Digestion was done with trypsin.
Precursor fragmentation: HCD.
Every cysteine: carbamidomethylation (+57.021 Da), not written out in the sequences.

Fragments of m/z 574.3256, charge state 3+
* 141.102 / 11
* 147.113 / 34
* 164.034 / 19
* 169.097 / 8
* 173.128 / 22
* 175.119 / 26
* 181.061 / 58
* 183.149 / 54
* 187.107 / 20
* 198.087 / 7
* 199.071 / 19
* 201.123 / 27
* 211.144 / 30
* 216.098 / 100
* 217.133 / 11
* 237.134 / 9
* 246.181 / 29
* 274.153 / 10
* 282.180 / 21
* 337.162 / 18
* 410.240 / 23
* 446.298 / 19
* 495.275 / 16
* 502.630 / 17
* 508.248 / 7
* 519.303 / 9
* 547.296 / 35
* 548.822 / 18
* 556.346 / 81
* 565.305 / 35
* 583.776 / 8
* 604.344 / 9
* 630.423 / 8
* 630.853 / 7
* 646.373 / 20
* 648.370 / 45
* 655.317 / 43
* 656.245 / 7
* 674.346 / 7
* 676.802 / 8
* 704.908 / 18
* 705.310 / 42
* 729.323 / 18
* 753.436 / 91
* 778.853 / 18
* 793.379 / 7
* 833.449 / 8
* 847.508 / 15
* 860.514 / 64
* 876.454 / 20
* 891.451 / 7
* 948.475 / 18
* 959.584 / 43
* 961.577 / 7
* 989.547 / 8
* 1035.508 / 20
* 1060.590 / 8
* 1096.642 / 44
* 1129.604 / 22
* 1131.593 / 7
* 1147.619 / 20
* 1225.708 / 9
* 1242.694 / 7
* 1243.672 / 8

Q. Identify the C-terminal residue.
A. K = lysine.

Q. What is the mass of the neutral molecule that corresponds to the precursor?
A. 1719.955 Da = 3 × (m/z − 1.00728).

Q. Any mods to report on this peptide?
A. None to report.

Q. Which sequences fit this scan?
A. SQPIAQHVTELASLVK [99%]

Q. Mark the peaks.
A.
b(2): 216.10
y(14)++: 753.44
y(8): 860.51
y(12)++: 648.37
y(10): 1096.64
y(9): 959.58
internal-PIAQH: 547.30
y(1): 147.11
y(2): 246.18
internal-QPIA: 410.24
internal-PIA: 282.18
internal-PIAQHV: 646.37
y(4): 446.30
b(2)-NH3: 199.07
y(10)++: 548.82
y(13)++: 704.91
internal-AQH: 337.16
y(14)+++: 502.63
y(11)-NH3++: 604.34
y(6): 630.42
b(2)-H2O: 198.09